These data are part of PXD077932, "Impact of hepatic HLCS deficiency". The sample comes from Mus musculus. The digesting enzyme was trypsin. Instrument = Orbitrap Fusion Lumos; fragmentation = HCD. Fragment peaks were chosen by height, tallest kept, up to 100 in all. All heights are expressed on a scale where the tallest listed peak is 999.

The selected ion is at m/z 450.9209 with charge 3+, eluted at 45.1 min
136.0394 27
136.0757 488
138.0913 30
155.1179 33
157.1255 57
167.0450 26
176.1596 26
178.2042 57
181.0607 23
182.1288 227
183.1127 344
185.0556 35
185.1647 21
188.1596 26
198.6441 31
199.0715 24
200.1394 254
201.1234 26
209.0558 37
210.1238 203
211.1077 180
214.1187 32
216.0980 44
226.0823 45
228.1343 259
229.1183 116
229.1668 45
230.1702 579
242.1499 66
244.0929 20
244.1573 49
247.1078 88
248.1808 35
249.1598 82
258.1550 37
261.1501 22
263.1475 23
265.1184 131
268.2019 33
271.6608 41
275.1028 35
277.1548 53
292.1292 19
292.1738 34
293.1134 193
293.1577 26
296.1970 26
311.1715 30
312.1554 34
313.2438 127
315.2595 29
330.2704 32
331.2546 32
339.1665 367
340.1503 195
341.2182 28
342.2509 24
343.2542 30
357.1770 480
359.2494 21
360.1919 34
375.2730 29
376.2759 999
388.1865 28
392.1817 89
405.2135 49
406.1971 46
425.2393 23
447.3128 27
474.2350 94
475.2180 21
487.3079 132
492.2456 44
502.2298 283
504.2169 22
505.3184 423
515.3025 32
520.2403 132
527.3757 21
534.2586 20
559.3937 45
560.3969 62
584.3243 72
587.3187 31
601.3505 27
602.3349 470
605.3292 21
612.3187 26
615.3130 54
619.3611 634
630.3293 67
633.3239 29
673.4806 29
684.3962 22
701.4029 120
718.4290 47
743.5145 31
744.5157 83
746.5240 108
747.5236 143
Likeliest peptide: QVEYLVNEK(tmt)
Match probability: 99%
Modified residues: a TMT 6/10/11-plex tag on K9; Formula: C58[13C]4H100N13[15N]O19; Calculated monoisotopic mass: 1349.7394 Da; Precursor error: +1.1 ppm; Matched intensity: 71%; Bond coverage: 7 of 8; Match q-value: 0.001; Protein: Aspartate aminotransferase, cytoplasmic (Got1, P05201); Residues: 370-378; Stretches of unproven order: Q1-V2
Fragment annotation: 136.0757 is immonium Y, 200.1394 is a2, 201.1234 is int VE-CO, 210.1238 is b2-H2O, 211.1077 is b2-NH3, 214.1187 is int VN, 216.0980 is int NE-CO, 226.0823 is int NE-H2O, 228.1343 is b2, 229.1183 is int VE, 230.1702 is whole tag, 244.0929 is int NE, 244.1573 is y2-H2O^2, 249.1598 is int YL-CO, 265.1184 is int EY-CO, 275.1028 is int EY-H2O, 277.1548 is int YL, 293.1134 is int EY, 339.1665 is b3-H2O, 340.1503 is b3-NH3, 357.1770 is b3, 359.2494 is y1-NH3, 376.2759 is y1, 388.1865 is int EYL-H2O, 392.1817 is int VEY, 406.1971 is int EYL, 487.3079 is y2-H2O, 492.2456 is a4, 502.2298 is b4-H2O, 505.3184 is y2, 520.2403 is b4, 601.3505 is y3-H2O, 602.3349 is y3-NH3, 605.3292 is a5, 615.3130 is b5-H2O, 619.3611 is y3, 633.3239 is b5, 701.4029 is y4-NH3, 718.4290 is y4